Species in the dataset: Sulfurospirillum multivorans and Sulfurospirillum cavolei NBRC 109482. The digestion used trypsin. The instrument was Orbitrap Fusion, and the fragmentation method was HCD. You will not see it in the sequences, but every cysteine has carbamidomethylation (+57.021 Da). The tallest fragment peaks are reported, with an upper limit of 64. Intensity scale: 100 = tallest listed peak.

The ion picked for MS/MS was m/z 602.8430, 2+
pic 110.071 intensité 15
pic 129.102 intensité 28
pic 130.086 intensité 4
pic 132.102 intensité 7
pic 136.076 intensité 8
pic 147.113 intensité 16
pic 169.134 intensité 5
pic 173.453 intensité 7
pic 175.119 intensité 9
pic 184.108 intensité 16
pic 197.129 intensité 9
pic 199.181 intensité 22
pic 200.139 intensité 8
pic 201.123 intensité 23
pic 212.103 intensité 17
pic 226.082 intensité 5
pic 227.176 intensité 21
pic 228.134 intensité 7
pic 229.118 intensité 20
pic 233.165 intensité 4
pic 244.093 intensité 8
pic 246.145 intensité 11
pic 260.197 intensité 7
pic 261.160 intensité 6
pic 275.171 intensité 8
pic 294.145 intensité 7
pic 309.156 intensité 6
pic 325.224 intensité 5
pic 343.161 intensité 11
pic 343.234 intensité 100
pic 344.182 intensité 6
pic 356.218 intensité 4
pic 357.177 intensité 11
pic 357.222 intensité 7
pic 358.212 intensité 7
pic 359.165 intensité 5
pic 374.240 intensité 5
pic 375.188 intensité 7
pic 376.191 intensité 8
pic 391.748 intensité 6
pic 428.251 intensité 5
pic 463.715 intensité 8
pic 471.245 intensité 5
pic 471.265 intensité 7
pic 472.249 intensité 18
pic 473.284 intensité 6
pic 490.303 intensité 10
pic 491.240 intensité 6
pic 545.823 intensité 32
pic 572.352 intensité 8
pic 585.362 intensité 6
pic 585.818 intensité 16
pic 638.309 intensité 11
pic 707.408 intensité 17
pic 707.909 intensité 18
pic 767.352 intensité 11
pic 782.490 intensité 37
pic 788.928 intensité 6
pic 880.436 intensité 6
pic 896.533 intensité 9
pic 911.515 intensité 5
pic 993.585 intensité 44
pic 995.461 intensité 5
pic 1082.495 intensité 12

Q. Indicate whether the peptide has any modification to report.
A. No, there is none to report.

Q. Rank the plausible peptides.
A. NPPNPIVLNAR, probability 99%

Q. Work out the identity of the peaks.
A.
175.119  y1
184.108  a2
212.103  b2
309.156  b3
391.748  y7++
473.284  y4
545.823  y10++
572.352  y5
782.490  y7
896.533  y8
993.585  y9